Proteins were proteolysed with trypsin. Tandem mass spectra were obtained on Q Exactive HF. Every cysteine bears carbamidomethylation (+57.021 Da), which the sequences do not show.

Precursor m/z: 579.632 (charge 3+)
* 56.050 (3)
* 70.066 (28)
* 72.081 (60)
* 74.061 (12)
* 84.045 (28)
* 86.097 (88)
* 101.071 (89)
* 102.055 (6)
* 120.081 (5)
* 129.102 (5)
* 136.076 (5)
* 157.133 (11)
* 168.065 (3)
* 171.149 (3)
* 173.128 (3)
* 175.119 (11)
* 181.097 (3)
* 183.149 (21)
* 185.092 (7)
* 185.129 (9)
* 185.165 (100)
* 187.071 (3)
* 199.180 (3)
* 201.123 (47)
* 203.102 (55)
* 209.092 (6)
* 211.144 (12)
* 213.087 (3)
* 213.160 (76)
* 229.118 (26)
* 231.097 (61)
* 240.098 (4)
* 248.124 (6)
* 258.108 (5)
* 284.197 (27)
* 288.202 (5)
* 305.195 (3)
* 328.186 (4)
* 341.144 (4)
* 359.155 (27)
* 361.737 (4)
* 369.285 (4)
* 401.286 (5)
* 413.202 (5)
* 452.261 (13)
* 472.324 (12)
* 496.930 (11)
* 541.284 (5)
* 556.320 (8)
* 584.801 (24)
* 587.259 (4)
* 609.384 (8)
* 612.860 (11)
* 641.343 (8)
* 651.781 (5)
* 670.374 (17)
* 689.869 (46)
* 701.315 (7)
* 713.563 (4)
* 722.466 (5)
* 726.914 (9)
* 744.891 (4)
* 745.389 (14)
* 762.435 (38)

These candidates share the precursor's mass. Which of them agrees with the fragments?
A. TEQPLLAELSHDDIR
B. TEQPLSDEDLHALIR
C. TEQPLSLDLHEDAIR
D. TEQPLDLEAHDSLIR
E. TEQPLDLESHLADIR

Choice B (TEQPLSDEDLHALIR).

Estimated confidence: near certain
Assignments: immonium Q = 101.07, immonium L/I = 86.10, b2 = 231.10, a2 = 203.10, y12++ = 689.87, immonium E-H2O = 84.05, immonium P = 70.07, b3 = 359.16, y10++ = 584.80, y13-NH3++ = 745.39, a1 = 74.06, y4 = 472.32, y1 = 175.12, y11++ = 641.34, y5 = 609.38, immonium E = 102.06, y6 = 722.47, internal PLSD = 413.20, y3 = 401.29, y9++ = 541.28, y2 = 288.20, y6++ = 361.74, b3-H2O = 341.14, y13-H2O++ = 744.89, y5++ = 305.20, b2-H2O = 213.09